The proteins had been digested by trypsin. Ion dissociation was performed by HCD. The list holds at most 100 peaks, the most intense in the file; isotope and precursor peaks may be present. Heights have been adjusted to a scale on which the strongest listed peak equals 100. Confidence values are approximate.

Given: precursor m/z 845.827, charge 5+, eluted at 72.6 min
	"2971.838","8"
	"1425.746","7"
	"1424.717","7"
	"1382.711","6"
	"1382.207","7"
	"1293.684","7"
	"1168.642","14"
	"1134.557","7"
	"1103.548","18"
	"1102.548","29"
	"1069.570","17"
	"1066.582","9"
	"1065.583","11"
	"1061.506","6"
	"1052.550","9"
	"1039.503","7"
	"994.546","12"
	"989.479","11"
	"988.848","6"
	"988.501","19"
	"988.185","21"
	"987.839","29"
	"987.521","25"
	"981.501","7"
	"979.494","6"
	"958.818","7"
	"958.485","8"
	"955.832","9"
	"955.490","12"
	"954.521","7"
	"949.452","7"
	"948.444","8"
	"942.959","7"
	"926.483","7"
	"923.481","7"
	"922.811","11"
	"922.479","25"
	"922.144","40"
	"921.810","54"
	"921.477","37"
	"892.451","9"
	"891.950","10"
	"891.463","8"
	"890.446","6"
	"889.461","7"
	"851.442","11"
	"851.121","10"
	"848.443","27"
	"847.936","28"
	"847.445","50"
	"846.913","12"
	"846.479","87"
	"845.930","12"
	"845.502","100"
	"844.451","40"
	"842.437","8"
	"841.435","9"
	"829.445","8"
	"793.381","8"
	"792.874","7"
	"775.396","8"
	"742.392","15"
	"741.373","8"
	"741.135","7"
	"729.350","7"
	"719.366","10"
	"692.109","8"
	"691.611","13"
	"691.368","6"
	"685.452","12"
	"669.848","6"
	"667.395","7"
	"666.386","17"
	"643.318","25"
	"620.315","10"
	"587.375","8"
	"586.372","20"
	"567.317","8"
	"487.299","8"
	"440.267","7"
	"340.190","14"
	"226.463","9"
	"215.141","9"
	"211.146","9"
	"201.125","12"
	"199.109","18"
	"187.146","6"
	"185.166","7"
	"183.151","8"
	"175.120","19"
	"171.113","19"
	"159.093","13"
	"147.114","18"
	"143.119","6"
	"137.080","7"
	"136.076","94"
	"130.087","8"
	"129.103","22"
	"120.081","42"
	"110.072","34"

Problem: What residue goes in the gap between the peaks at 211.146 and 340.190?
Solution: gap=129.044; residue=glutamate (E); residue mass=129.043

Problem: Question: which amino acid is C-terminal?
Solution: R, arginine.

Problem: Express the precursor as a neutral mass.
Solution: The expression (m/z − 1.00728) × 5 evaluates to 4224.099 Da.

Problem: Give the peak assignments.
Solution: 110.072 [Imm-H], 136.076 [Imm-Y], 137.080 [Imm-Y isotope], 175.120 [y1], 183.151 [a2], 211.146 [b2], 340.190 [b3], 440.267 [y8++], 487.299 [y4], 567.317 [b5], 586.372 [y5], 587.375 [y5 isotope], 666.386 [b6], 667.395 [b6 isotope], 829.445 [b7], 921.477 [y25+++], 921.810 [y25+++ isotope], 922.144 [y25+++ 2nd isotope], 922.479 [y25+++ 3rd isotope], 987.521 [b9], 994.546 [y9], 1065.583 [y10], 1066.582 [y10 isotope], 1102.548 [b10], 1103.548 [b10 isotope], 1293.684 [y12], 1424.717 [y13]

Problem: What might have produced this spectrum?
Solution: LPELNVYGTDYPTPDGTAIRDYIHVMDLADGHVVALQR, almost certain, 98%

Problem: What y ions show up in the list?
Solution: y1, y4, y5, y8, y9, y10, y12, y13 and y25.

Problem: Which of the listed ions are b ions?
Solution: b2, b3, b5, b6, b7, b9 and b10.

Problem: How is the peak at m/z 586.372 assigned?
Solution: Ion y5 is the peak at m/z 586.372: the last 5 residues (VALQR), charge 1+.